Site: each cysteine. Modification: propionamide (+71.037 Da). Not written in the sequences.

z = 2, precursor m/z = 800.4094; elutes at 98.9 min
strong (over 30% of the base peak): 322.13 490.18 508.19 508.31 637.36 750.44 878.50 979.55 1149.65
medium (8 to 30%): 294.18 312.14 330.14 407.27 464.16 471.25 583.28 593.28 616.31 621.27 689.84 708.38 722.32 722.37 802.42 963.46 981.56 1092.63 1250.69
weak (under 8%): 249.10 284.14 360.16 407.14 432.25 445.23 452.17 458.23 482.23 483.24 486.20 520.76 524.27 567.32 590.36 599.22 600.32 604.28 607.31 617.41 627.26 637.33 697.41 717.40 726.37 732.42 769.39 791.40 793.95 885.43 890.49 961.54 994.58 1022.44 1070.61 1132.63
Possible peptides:
* (+27.99)-FCTGLTQIETLFK | good
Modified residues: formylation on the N-terminus
Molecular formula: C73H114N16O22S
Mass error: +1.8 ppm
Protein: Creatine kinase B-type (CKB, P12277)
Position in protein: 253-265
Organism: Homo sapiens
Order not fixed by the main ion series: F1-C2, F12-K13
What each peak is: 294.18 [y2]; 322.13 [a2]; 407.27 [y3]; 490.18 [b4-H2O]; 508.19 [b4]; 508.31 [y4]; 621.27 [b5]; 637.36 [y5]; 722.32 [b6]; 732.42 [y6-H2O]; 750.44 [y6]; 791.40 [precursor-H2O++]; 878.50 [y7]; 961.54 [y8-H2O]; 963.46 [b8]; 979.55 [y8]; 1092.63 [y9]; 1132.63 [y10-NH3]; 1149.65 [y10]; 1250.69 [y11]

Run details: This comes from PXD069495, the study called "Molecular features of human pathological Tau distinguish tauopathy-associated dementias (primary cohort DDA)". The material is from Homo sapiens. Recorded for this sample: material: cerebral cortex; clinical group: chronic traumatic encephalopathy; extract: sarkosyl-insoluble fraction. Proteolysis: trypsin. The experiment used timsTOF Pro as its mass spectrometer.